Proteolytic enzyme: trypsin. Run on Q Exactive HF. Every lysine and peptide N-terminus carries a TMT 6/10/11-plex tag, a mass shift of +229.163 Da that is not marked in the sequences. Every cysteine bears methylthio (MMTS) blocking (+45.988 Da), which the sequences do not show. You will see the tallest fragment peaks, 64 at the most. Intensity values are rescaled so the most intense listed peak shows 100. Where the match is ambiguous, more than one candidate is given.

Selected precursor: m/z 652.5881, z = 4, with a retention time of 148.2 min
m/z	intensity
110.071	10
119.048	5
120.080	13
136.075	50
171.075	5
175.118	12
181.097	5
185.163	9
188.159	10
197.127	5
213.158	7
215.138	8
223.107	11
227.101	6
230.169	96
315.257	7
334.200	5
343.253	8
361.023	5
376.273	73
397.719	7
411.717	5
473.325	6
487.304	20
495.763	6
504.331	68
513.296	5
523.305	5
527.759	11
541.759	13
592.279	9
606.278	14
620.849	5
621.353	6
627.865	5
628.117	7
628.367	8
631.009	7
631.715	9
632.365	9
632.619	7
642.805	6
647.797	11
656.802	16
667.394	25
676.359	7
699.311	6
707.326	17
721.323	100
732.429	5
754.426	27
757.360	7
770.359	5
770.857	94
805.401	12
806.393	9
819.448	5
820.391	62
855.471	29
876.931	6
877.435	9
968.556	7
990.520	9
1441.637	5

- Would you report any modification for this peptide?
  None.

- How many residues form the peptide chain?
  Residues: 18.

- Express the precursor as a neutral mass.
  The calculation (m/z − 1.00728) × 4 returns 2606.323 Da.

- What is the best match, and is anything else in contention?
  1) SGRYEMEETEVVITSYQK (very strong)

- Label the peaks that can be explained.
  376.273 y1, 504.331 y2, 667.394 y3, 334.200 y3++, 754.426 y4, 855.471 y5, 968.556 y6, 411.717 b5++, 541.759 b7++, 606.278 b8++, 656.802 b9++, 1441.637 b10, 721.323 b10++, 770.857 b11++, 820.391 b12++, 876.931 b13++, 487.304 y2-NH3, 513.296 b3-NH3, 676.359 b4-NH3, 805.401 b5-NH3, 647.797 b9-H2O++, 185.163 int(VI-CO), 197.127 int(IT-H2O), 213.158 int(VI), 215.138 int(IT), 136.075 Y immonium, 230.169 intact tag, 877.435 b13++ 13C

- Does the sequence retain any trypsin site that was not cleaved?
  Number missed: 1, directly after R3.

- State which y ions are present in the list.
  y1, y2, y3, y4, y5 and y6.